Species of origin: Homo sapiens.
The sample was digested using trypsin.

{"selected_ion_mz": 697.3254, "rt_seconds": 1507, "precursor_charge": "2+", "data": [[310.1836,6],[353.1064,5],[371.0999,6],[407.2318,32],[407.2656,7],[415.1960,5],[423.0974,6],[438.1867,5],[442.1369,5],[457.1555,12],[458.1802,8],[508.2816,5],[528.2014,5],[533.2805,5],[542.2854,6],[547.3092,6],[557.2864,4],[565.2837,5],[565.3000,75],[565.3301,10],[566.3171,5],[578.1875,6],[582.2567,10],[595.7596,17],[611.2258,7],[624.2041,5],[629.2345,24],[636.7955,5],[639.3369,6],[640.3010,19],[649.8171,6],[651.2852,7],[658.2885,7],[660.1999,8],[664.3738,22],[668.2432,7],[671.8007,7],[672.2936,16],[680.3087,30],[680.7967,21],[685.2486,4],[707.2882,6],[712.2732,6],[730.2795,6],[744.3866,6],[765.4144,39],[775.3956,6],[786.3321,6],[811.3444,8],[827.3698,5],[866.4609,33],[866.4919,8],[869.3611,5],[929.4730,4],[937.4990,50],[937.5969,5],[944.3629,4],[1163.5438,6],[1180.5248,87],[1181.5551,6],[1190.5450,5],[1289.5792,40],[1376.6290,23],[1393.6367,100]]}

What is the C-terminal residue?
Lysine, K.

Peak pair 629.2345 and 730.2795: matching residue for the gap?
The spacing comes out at 101.0450. That corresponds to threonine (T), residue mass 101.0477.

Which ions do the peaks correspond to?
407.2318: y3, 508.2816: y4, 565.3000: y5, 664.3738: y6, 765.4144: y7, 866.4609: y8, 937.4990: y9, 1180.5248: y10, 640.3010: y11^2+, 457.1555: b3, 629.2345: b5, 730.2795: b6, 582.2567: y10-NH3^2+, 611.2258: b5-H2O, 712.2732: b6-H2O, 811.3444: b7-H2O, 869.3611: b8-NH3, 1393.6367: parent

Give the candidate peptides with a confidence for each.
{"NVY[Phospho]ATTVGTPYK": "99%"}

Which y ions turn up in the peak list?
y3, y4, y5, y6, y7, y8, y9, y10 and y11.